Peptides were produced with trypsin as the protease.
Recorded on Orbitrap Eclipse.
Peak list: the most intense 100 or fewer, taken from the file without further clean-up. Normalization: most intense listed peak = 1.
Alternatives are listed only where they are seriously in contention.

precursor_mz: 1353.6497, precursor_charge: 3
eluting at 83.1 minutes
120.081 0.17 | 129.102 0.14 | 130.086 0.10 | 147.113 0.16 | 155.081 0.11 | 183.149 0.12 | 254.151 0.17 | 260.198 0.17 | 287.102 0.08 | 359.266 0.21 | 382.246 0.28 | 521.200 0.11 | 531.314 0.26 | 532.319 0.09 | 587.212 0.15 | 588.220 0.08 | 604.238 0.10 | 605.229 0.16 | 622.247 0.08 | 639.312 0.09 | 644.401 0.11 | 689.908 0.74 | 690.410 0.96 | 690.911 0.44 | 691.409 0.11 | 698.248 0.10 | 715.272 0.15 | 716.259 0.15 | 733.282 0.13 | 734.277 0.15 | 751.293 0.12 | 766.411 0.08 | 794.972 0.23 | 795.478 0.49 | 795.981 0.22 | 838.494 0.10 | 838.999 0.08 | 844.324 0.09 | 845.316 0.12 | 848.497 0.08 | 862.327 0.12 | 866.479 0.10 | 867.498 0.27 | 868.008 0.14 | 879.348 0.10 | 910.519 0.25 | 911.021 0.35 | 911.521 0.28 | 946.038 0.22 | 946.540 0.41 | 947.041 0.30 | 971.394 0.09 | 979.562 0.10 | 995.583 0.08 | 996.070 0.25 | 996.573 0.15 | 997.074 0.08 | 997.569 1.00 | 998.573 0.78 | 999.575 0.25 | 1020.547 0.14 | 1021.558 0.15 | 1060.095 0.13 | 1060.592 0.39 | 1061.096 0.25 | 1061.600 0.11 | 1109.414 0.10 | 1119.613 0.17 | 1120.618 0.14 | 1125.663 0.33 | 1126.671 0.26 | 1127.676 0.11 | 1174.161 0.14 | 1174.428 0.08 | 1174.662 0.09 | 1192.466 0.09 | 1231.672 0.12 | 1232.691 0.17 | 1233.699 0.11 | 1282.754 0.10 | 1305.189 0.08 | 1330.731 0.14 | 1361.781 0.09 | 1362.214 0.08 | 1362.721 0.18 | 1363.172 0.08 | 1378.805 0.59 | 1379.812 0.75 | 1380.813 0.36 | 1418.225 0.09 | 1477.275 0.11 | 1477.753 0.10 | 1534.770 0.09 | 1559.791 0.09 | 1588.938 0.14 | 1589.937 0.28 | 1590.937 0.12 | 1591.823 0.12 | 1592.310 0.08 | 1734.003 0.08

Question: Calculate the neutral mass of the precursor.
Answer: Mass (neutral) 4057.927 Da, computed as (m/z − 1.00728) × 3.

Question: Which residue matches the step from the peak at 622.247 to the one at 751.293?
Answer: Gap of 129.046 observed, consistent with residue mass 129.043 for glutamate (E).

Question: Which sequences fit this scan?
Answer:
1. FSDGNTEQNDTQNM(+15.99)DNIEVASGSPLPGVKPQQLGDVIK - secure

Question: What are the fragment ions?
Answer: y9 997.569; y13++ iso1 690.410; y9 iso1 998.573; y13 iso1 1379.812; y13++ 689.908; y13 1378.805; y13++ iso2 690.911; y19++ iso1 946.540; y13 iso2 1380.813; y18++ iso1 911.021; y10 1125.663; y19++ iso2 947.041; internal PGVK 382.246; y18++ iso2 911.521; y10 iso1 1126.671; y5 531.314; y9 iso2 999.575; y18++ 910.519; y15++ 794.972; y19++ 946.038; y3 359.266; imm. F 120.081; y2 260.198; internal PGV 254.151; y1 147.113; b6-NH3 605.229; y1-H2O 129.102; y15 1588.938; y21++ 1060.095; b7-H2O 733.282; b8-NH3 862.327; b7 751.293; b5 521.200; y6 644.401; y10 iso2 1127.676; y13++ iso3 691.409; y9-H2O 979.562; b6-H2O 604.238; y1-NH3 130.086; b8 879.348; y16++ 838.494; internal PQQLGD 639.312; y13-NH3 1361.781; y5 iso1 532.319; y16++ iso1 838.999; internal DGN 287.102; y20++ 995.583; b6 622.247

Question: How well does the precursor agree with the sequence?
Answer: Calculated m/z 1353.6464 implies an error of +2.4 ppm.

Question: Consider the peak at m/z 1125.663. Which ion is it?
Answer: Ion: y10. m/z: 1125.663. Corresponds to the last 10 residues (KPQQLGDVIK), charge 1+.

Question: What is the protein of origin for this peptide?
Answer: Zinc metalloprotease egy2 (KIW84_021136, A0A9D4YCN1, Pisum sativum), residues 103 to 140.

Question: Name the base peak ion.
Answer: Ion: y9. m/z: 997.569. Corresponds to the last 9 residues (PQQLGDVIK), charge 1+.